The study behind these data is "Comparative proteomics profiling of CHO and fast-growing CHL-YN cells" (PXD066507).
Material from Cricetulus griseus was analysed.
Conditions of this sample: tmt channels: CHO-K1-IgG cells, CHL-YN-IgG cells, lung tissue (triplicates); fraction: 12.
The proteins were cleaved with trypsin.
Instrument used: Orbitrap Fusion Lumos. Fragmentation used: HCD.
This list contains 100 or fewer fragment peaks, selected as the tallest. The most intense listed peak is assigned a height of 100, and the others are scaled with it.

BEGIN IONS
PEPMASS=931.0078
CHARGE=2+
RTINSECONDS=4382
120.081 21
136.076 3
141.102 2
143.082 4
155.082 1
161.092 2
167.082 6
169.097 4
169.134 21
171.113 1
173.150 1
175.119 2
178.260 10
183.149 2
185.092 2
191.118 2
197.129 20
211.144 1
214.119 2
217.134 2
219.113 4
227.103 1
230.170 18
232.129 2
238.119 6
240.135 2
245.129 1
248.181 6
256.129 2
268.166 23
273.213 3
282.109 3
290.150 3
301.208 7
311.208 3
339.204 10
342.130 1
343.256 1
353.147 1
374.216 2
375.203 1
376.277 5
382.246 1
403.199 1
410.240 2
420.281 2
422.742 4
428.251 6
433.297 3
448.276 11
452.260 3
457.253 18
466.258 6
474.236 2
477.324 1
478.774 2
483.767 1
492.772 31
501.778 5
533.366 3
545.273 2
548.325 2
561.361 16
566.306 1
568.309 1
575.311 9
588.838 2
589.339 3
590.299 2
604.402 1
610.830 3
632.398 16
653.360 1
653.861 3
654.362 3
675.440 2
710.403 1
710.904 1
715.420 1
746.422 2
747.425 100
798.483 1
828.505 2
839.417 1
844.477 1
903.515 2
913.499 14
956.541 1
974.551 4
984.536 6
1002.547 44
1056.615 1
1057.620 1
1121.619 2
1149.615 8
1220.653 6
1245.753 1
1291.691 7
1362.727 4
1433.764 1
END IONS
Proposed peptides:
1. [TMT6plex]-AFLADPSAFAAAAPVAAA (prob. 0.99)
Mods: a TMT 6/10/11-plex tag on the N-terminus
Elemental formula: C84[13C]4H134N19[15N]O24
Calculated monoisotopic mass: 1859.9984 Da
Explained intensity: 71%
Bond coverage: 14 of 17
Precursor neutral mass: 1860.001 Da
Termini: one end was not made by the enzyme
Residues the ladder does not order: S7-A8, P14-V15
Identified fragments:
b5	747.425
b8	1002.547
int. APV	268.166
int. PV-CO	169.134
imm(F)	120.081
int. PV	197.129
intact tag	230.170
b4	632.398
b3	561.361
b7-H2O	913.499
b2	448.276
int. AAPV	339.204
b9	1149.615
b11	1291.691
b1	301.208
y5	428.251
b10	1220.653
int. PSA-H2O	238.119
b8-H2O	984.536
int. PS-H2O	167.082
a8	974.551
b12	1362.727
int. AF	219.113
int. AP	169.097
y2-H2O	143.082
int. AFA	290.150
a3	533.366
a1	273.213
a2	420.281
int. PSAFAA	545.273
int. AF-CO	191.118
a9	1121.619
y3	232.129
int. PSAFA	474.236
int. PS	185.092
int. AAP	240.135
int. PSA	256.129
y3-H2O	214.119
int. AP-CO	141.102
y2	161.092
int. VA	171.113
b13	1433.764
int. PSAF	403.199
b6	844.477
a4	604.402